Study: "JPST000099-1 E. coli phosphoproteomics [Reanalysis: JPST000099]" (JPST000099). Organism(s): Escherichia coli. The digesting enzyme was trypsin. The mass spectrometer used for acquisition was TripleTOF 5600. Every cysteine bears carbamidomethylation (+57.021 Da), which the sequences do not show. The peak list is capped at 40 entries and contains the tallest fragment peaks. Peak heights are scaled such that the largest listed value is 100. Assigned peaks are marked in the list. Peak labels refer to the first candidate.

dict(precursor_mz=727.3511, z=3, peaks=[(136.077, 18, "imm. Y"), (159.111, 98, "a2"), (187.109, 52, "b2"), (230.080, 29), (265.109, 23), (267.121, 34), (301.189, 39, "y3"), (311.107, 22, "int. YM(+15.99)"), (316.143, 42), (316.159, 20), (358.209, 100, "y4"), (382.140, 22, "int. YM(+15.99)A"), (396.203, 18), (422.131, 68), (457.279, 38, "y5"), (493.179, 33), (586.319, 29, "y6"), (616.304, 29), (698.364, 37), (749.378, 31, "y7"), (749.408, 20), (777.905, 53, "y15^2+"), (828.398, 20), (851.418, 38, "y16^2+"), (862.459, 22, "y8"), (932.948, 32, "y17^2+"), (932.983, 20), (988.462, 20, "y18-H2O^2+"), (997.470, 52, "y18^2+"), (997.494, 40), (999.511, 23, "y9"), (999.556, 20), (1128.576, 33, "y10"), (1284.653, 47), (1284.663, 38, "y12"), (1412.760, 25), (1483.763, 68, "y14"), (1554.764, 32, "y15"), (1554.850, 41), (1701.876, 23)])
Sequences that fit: {"SVEYM(+15.99)AAQGVEHLYEVGPGK": "99%"}
Chemical formula: C96H146N24O32S
Precursor mass error: +2.7 ppm
Cleavages seen: 14 of 19
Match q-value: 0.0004
Protein: Malonyl CoA-acyl carrier protein transacylase (fabD, Q8X8I7)
Location: 260-279
Species: Escherichia coli
Neutral mass: 2179.031 Da
Order taken from the database: S1-V2, A7-Q8, G9-V10, P18-K20